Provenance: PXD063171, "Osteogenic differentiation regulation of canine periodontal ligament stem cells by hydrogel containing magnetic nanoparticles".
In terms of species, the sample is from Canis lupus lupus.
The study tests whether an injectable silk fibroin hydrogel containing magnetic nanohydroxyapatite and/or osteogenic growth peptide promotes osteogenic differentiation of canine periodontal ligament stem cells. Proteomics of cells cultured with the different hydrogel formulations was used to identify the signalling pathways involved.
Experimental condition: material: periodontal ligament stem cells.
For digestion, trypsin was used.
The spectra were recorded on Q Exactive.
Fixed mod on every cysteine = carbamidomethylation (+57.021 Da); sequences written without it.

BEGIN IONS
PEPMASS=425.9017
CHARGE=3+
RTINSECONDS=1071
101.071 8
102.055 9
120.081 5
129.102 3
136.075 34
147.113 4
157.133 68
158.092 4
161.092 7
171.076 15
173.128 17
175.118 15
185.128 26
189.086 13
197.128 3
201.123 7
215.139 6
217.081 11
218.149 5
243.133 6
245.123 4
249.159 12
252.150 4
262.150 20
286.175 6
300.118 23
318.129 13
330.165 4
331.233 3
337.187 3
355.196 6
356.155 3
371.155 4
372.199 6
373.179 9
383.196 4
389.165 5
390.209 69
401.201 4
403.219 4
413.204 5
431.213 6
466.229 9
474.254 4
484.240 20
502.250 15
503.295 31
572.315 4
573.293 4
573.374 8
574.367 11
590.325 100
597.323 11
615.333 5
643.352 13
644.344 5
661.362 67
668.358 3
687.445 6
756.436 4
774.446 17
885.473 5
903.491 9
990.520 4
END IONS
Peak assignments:
y1 +R: 175.118
y2 +S: 262.150
y3 +Q: 390.209
y4 +L: 503.295
y4++: 252.150
y5 +S: 590.325
y6 +A: 661.362
y7 +I: 774.446
y8 +E: 903.491
y9 +S: 990.520
b2 +AL: 185.128
b3 +T: 286.175
b5 +SE: 502.250
b6 +I: 615.333
y1-NH3: 158.092
y2-NH3: 245.123
y3-H2O: 372.199
y3-NH3: 373.179
y5-H2O: 572.315
y5-NH3: 573.293
y6-H2O: 643.352
y7-H2O: 756.436
y8-H2O: 885.473
b4-H2O: 355.196
b5-H2O: 484.240
b6-H2O: 597.323
b7-H2O: 668.358
a2: 157.133
a5: 474.254
int(TS-CO): 161.092
int(TS-H2O): 171.076
int(SL-CO): 173.128
int(TS): 189.086
int(LT-H2O): 197.128
int(SL): 201.123
int(LT): 215.139
int(SE): 217.081
int(EI): 243.133
int(TSE-H2O): 300.118
int(TSE): 318.129
int(SEI): 330.165
int(SEIA): 401.201
int(LTSE): 431.213
imm(Q): 101.071
imm(E): 102.055
Assignment: ALTSEIASLQSR
Confidence: 99%
Could also be: none in contention
Mass error: +0.2 ppm
Explained intensity: 84%
Bond coverage: 10 of 11
Protein's organism: Canis lupus
Precursor neutral mass: 1274.683 Da
Order not shown by the fragments: A1-L2